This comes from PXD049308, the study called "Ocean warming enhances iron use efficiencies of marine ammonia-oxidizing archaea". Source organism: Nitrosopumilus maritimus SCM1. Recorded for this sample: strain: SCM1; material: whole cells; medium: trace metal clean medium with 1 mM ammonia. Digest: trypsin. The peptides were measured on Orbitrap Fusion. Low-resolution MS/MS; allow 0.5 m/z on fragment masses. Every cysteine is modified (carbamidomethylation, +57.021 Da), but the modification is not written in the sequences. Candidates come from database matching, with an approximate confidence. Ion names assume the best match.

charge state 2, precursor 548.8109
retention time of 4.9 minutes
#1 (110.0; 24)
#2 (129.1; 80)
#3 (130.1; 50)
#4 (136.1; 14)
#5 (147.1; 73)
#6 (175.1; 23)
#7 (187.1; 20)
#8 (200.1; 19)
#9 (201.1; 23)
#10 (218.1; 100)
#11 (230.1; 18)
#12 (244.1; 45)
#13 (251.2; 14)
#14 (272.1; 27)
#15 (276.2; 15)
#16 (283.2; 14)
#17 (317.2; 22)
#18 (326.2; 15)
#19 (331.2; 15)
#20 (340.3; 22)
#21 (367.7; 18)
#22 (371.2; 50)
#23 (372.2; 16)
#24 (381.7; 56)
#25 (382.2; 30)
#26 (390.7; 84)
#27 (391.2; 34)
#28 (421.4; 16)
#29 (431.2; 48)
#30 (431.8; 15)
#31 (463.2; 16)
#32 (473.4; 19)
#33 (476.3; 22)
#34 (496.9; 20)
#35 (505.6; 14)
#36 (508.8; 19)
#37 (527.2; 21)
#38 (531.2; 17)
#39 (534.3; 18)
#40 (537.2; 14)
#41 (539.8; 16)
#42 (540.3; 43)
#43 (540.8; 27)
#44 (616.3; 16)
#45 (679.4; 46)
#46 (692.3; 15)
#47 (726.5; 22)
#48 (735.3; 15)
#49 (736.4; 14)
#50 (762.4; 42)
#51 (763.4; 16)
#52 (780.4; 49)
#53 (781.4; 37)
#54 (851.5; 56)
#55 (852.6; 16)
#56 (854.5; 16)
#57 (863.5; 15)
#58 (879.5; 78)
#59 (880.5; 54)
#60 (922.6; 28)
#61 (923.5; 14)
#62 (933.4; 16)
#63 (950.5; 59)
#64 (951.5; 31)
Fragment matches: {"147.1": "y1 +K", "218.1": "y2 +A", "317.2": "y3 +V", "726.5": "y7", "272.1": "b2 +RD", "371.2": "b3 +V", "679.4": "b6 +PPN", "780.4": "b7 +T", "390.7": "b7²⁺", "879.5": "b8 +V", "950.5": "b9 +A", "200.1": "y2-H2O", "762.4": "b7-H2O", "933.4": "b9-NH3", "129.1": "a1", "244.1": "a2", "922.6": "y9-H2O or a9", "539.8": "parent-H2O²⁺", "372.2": "b3 iso1", "763.4": "b7-H2O iso1", "880.5": "b8 iso1", "951.5": "b9 iso1"}
ID: RDVPPNTVAK
Match confidence: confident
Close rivals: none in contention
Elemental formula: C47H81N15O15
Precursor error: +3.3 ppm
Bond coverage: 6 of 9
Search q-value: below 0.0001
From protein: Proteasome subunit beta 1 (psmB1, A9A4A1)
Protein positions: 79-88
Stretches of unproven order: R1-D2, P4-N6